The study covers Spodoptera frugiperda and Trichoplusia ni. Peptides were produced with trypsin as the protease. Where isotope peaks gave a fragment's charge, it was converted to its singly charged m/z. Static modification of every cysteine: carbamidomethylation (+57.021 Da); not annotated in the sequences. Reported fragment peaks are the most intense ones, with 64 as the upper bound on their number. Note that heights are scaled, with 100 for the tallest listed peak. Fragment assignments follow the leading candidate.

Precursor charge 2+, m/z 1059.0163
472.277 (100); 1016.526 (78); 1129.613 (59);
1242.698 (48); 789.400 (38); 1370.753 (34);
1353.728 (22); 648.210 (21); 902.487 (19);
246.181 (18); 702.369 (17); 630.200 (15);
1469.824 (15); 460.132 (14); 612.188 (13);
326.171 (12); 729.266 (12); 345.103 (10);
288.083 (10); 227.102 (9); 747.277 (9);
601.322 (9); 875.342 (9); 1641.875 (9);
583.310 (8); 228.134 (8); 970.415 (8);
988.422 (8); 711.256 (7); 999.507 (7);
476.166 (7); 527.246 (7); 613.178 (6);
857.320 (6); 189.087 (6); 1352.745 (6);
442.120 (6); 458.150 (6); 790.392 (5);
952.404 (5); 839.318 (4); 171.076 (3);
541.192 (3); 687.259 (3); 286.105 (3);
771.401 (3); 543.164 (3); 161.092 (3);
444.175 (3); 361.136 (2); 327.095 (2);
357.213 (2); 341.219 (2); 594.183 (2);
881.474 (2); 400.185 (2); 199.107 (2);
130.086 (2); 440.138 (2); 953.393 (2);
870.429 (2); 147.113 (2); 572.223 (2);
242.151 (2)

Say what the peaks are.
  147.113 y1 +K
  246.181 y2 +V
  472.277 y4 +PE
  601.322 y5 +E
  702.369 y6 +T
  789.400 y7 +S
  902.487 y8 +L
  1016.526 y9 +N
  1129.613 y10 +I
  1242.698 y11 +L
  1370.753 y12 +Q
  1469.824 y13 +V
  1641.875 y15 +GD
  189.087 b2 +ST
  361.136 b4 +DG
  476.166 b5 +D
  648.210 b7 +GD
  747.277 b8 +V
  875.342 b9 +Q
  988.422 b10 +L
  130.086 y1-17
  357.213 y3-18
  583.310 y5-18
  999.507 y9-17
  1352.745 y12-18
  1353.728 y12-17
  870.429 y16-17^2
  171.076 b2-18
  286.105 b3-18
  458.150 b5-18
  630.200 b7-18
  729.266 b8-18
  857.320 b9-18
  970.415 b10-18
  161.092 a2
  199.107 EP-28 internal
  227.102 EP internal
  228.134 VQ internal
  242.151 QL internal
  288.083 DGD internal
  326.171 PEV internal
  341.219 VQL internal
  345.103 DGDG internal
  400.185 GDVQ internal

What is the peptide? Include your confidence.
1. STDGDGDVQLINLSTEPEVK [confident]

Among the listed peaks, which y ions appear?
y1, y2, y4, y5, y6, y7, y8, y9, y10, y11, y12, y13 and y15.

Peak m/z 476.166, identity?
Assignment for m/z 476.166: b5, i.e. the first 5 residues (STDGD), charge 1+.

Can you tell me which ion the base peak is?
m/z 472.277 is due to y4, that is, the last 4 residues (PEVK), charge 1+.

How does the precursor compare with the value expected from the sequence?
A theoretical m/z of 1059.0159 puts the error at +0.4 ppm.